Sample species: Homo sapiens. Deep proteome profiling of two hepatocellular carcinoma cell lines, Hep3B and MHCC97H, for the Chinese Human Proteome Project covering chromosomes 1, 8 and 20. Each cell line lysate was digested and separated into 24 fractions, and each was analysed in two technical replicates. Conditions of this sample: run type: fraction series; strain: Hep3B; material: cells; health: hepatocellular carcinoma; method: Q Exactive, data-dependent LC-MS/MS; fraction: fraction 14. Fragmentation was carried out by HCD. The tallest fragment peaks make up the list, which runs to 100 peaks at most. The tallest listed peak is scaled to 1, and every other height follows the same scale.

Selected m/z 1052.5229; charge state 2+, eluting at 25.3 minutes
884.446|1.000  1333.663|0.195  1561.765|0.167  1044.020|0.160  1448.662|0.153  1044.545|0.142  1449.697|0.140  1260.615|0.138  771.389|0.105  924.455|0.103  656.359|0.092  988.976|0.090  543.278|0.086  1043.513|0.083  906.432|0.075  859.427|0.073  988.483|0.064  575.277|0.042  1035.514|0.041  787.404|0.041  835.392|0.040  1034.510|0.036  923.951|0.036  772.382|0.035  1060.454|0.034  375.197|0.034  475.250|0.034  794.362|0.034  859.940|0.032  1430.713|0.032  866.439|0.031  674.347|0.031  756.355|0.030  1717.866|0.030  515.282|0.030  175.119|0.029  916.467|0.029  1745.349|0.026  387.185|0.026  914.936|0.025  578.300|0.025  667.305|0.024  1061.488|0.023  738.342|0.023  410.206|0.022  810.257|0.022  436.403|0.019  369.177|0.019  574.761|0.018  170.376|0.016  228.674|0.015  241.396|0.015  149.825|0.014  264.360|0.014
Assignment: KEEGVIDSSDKEIVAEAER
Probability correct: 99%
Precursor error: -0.9 ppm
Explained intensity: 43%
Bond coverage: 11 of 18
Protein match: Eukaryotic translation initiation factor 5 (EIF5, P55010)
Location: 251-269
Neutral mass: 2103.031 Da
Stretches of unproven order: G4-V5, S8-K11, E12-I13, A15-E16, A17-E18
Fragment annotation: 175.119 y1 | 369.177 b3-H2O | 375.197 y3 | 387.185 b3 | 515.282 a5 | 543.278 b5 | 575.277 y5 | 656.359 b6 | 674.347 y6 | 771.389 b7 | 772.382 y14-H2O 2+ | 859.427 y16 2+ | 914.936 y17-H2O 2+ | 916.467 y8 | 923.951 y17 2+ | 988.483 y18 2+ | 988.976 y18 2+ M+1 | 1043.513 precursor-H2O 2+ | 1044.020 precursor-NH3 2+ | 1333.663 y12 | 1430.713 b13 | 1448.662 y13 | 1561.765 y14 | 1717.866 y16